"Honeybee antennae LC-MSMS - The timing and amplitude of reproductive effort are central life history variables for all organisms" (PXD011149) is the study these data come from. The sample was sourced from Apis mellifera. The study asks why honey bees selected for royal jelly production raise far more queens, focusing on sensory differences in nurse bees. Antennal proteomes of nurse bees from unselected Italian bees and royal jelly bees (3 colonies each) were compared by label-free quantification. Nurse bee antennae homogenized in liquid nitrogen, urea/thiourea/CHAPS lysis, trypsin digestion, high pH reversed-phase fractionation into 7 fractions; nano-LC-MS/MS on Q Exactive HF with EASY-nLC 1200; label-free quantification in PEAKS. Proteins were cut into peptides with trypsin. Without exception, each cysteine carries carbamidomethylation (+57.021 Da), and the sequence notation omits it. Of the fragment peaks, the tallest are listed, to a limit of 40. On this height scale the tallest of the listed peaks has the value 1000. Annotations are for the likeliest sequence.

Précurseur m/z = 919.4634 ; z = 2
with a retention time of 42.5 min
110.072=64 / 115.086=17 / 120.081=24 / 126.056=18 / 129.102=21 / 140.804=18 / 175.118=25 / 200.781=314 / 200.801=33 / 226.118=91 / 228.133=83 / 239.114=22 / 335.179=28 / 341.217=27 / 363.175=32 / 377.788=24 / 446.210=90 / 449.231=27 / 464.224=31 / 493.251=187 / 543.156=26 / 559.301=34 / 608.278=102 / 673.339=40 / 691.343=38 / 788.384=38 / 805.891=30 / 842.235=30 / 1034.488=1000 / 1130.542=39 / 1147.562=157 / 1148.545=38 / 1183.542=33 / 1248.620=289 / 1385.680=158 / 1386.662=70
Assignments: 175.118 y(1)+ | 493.251 y(4)+ | 608.278 y(5)+ | 1034.488 y(9)+ | 1147.562 y(10)+ | 1248.620 y(11)+ | 1385.680 y(12)+ | 805.891 y(14)++ | 228.133 b(2)+ | 691.343 b(6)+ | 673.339 b(12)++ | 1130.542 y(10)-NH3+ | 226.118 int. PQ | 239.114 int. HT | 363.175 int. PQH | 464.224 int. PQHT | 110.072 immonium H | 120.081 immonium F
Candidate: INPQHTIPTIDDNGFR
Confidence in the match: 0.99
Mods: none
Monoisotopic mass: 1836.9119 Da
Precursor mass error: +0.2 ppm
Intensity explained: 73%
Backbone bonds with an ion: 8 of 15
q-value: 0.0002
Protein: Glutathione S-transferase D1 isoform X1 (409490, A0A7M7GUY7)
Protein's organism: Apis mellifera
Neutral mass: 1836.912 Da
Order taken from the database: I1-N2, P3-Q4, P8-D11, N13-F15